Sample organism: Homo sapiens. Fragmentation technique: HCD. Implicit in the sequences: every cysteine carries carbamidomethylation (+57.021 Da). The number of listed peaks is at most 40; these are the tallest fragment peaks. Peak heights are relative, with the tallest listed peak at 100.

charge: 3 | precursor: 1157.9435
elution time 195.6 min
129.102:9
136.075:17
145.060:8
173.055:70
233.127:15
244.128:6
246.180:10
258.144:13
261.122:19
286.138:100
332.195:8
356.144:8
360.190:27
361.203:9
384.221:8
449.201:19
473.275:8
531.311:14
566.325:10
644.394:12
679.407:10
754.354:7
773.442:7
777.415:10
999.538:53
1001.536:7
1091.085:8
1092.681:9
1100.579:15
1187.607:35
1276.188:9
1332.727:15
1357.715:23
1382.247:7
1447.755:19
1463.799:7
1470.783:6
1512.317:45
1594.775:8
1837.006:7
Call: (carb)-EIYPYVIQELRPTLNELGISTPEELGLDKV (confidence 99%)
Mods: carbamylation on the N-terminus
Monoisotopic mass: 3470.8185 Da
Error: -2.8 ppm
Measured neutral mass: 3470.809 Da
Annotation: 136.075 imm. Y; 145.060 a1+; 173.055 b1+; 233.127 int YP-CO; 244.128 int DK; 246.180 y2+; 258.144 a2+; 261.122 int YP; 286.138 b2+; 356.144 int PEE; 360.190 int PYV; 361.203 y3+; 449.201 b3+; 473.275 int PYVI; 531.311 y5+; 644.394 y6+; 773.442 y7+; 999.538 y9+; 1091.085 y20++; 1100.579 y10+; 1187.607 y11+; 1276.188 y23++; 1332.727 y24++; 1357.715 y13+; 1382.247 y25++; 1447.755 b11+; 1463.799 y26++; 1470.783 y14+; 1512.317 y27++